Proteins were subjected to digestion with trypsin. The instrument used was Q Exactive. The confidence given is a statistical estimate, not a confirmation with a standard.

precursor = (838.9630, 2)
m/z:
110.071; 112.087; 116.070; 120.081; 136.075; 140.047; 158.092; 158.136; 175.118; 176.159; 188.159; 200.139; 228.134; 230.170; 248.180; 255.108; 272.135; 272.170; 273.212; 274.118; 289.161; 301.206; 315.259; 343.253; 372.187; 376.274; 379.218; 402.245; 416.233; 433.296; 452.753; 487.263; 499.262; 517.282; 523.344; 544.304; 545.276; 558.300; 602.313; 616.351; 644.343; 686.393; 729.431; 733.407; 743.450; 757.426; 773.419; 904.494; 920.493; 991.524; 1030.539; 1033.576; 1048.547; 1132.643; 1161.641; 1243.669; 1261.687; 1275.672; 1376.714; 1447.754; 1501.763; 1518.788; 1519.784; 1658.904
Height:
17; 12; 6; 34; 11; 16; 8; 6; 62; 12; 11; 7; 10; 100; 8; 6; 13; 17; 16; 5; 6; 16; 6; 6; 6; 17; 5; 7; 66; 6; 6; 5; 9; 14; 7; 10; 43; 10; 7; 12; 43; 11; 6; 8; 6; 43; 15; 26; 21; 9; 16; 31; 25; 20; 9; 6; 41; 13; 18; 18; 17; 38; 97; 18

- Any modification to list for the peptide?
  Yes. Modification list: a TMT 6/10/11-plex tag on the N-terminus.

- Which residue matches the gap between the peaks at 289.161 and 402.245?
  Peak-to-peak difference 113.084; matches leucine or isoleucine (L/I), residue mass 113.084.

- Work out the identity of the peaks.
  immonium R-NH3	112.087
immonium F	120.081
y1-NH3	158.092
y1	175.118
internal LN-CO	200.139
internal LN	228.134
whole tag	230.170
y2-NH3	272.135
a1	273.212
y2	289.161
b1	301.206
internal SGLN	372.187
y3	402.245
b2	416.233
y4-NH3	499.262
a3	517.282
b3	545.276
a4	616.351
b4	644.343
y6	686.393
a5	729.431
b5	757.426
y7	773.419
b6	904.494
y8	920.493
b7	991.524
b8-H2O	1030.539
y9	1033.576
b8	1048.547
y10	1132.643
b9	1161.641
y11-H2O	1243.669
y11	1261.687
b10	1275.672
y12	1376.714

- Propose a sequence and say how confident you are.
  [TMT6plex]-ADEVLFSGLNINR
Assignment confidence: secure, 99%

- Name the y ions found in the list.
  y1, y2, y3, y6, y7, y8, y9, y10, y11 and y12.

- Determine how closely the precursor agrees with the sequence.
  The calculated m/z comes out at 838.9621, for an error of +1.1 ppm.

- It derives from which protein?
  Uncharacterized protein (NEMVEDRAFT_v1g211304, A7SF37), residues 2719 to 2731.

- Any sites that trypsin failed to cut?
  Missed cleavages: none.